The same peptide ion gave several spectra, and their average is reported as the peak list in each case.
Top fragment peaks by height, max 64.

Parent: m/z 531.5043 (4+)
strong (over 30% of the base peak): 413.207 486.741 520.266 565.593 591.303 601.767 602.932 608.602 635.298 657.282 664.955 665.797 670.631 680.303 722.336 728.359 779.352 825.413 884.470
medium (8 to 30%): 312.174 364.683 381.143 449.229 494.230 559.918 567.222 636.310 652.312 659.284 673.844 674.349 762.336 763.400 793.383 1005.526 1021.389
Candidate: LWEHNLQDDFPHAAHHR (99%)
PTMs: none | Formula: C95H131N31O26 | Theoretical neutral mass: 2121.9882 Da | Backbone bonds with an ion: 14 of 16 | Residues the ladder does not order: H16-R17
Fragment ions:
mz,ion
591.303,y5
825.413,y7
728.359,y6
601.767,y10^2
680.303,b5
413.207,y7^2
670.631,y16^3
520.266,y4
657.282,y11-17^2
779.352,y13^2
486.741,y8^2
565.593,y14^3
608.602,y15^3
665.797,y11^2
722.336,y12^2
449.229,y3
364.683,y6^2
652.312,a5
567.222,internal WEHN
494.230,internal EHNL
793.383,b6
381.143,internal EHN
312.174,y2

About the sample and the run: Species of origin: Zea mays. Spectra were acquired by CID fragmentation.